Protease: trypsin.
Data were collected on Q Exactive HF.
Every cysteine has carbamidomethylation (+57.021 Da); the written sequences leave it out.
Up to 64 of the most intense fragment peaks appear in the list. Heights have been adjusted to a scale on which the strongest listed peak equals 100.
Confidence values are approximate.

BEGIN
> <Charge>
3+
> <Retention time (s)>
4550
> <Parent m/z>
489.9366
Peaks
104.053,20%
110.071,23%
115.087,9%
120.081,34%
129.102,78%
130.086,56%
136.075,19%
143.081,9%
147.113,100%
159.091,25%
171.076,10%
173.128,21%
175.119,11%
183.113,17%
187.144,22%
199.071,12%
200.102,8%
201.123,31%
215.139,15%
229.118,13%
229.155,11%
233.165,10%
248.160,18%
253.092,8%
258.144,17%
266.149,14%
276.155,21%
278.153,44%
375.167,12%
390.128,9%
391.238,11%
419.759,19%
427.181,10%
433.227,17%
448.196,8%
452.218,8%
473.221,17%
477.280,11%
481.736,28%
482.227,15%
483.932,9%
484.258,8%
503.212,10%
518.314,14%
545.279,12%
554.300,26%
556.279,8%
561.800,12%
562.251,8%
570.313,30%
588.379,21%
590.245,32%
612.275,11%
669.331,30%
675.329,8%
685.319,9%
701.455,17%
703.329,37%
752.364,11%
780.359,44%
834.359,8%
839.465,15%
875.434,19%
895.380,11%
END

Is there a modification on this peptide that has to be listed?
No, none.

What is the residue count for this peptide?
12 residues long.

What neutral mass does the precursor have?
1466.788 Da; that is (m/z − 1.00728) times 3.

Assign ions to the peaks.
147.113 y1 +K, 248.160 y2 +T, 701.455 y6, 419.759 y7++ +H, 570.313 y9++ +WD, 129.102 y1-H2O, 130.086 y1-NH3, 561.800 y9-NH3++, 199.071 b2-NH3, 612.275 b5-H2O, 375.167 b6-H2O++, 481.736 b8-NH3++, 545.279 b9-H2O++, 483.932 precursor-H2O+++, 484.258 precursor-NH3+++, 110.071 H immonium, 159.091 W immonium

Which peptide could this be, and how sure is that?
{"QSIWDHLVQITK": 0.99}

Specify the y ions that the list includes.
y1, y2, y6, y7 and y9.

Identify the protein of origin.
ABC transporter G family member 20 (A0A7M7GE60), residues 226 to 237; the same sequence is also encoded elsewhere (other genes: 1).